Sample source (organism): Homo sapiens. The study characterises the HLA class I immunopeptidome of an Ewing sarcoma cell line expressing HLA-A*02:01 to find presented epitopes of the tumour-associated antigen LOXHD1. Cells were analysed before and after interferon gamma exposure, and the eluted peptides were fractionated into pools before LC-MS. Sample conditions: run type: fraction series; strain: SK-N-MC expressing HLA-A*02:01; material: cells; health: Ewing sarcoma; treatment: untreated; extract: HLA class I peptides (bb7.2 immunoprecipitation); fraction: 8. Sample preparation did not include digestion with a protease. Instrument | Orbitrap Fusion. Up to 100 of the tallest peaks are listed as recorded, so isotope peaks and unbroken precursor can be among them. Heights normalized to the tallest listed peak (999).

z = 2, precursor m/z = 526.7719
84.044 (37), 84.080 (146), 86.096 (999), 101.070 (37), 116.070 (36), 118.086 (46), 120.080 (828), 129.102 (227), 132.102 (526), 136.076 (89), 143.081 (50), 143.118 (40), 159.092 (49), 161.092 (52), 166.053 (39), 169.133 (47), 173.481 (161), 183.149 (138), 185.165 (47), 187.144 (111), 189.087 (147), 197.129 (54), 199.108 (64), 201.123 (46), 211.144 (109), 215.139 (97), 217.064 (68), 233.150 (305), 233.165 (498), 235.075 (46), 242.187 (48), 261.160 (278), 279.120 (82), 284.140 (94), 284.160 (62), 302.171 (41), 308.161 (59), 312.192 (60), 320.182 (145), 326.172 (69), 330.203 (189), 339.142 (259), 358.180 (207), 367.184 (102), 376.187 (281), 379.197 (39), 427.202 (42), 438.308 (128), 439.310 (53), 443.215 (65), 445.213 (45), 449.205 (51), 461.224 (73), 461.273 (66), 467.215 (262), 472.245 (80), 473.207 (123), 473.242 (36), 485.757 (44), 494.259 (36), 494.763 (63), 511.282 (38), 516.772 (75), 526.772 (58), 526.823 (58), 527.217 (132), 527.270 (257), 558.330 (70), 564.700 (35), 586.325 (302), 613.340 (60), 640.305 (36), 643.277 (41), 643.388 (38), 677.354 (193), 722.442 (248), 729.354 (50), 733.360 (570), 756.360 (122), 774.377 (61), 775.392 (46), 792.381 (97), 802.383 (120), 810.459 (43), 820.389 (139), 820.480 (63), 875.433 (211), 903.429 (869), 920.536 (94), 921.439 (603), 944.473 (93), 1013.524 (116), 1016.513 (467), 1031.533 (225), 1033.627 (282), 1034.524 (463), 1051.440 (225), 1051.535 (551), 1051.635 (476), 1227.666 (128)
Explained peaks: 86.096 imm. L/I, 903.429 b8-18, 120.080 imm. F, 921.439 b8, 733.360 b6, 132.102 y1, 233.165 a2, 233.150 y2, 586.325 b5, 376.187 b3, 261.160 b2, 467.215 y4, 358.180 b3-18, 677.354 y6, 189.087 internal ST, 320.182 y3, 820.389 b7, 183.149 internal PI-28, 473.207 internal DPIM(ox), 802.383 b7-18, 211.144 internal PI, 792.381 y7, 215.139 y2-18, 558.330 a5, 326.172 internal LDP, 217.064 internal M(ox)S-18, 774.377 y7-18, 526.772 parent^2, 161.092 internal ST-28, 449.205 y4-18, 235.075 internal M(ox)S, 445.213 internal PIM(ox)S, 302.171 y3-18, 473.242 b4
Sequence: FLDPIM(ox)STL (high)
Molecular formula: C48H77N9O15S
Calculated monoisotopic mass: 1051.5260 Da
Share of listed intensity explained: 52%
Cleavages seen: 7 of 8
From protein: Ubiquitin conjugation factor E4 A (UBE4A, Q14139)
Protein positions: 992-1000
Protein's organism: Homo sapiens
Measured neutral mass: 1051.529 Da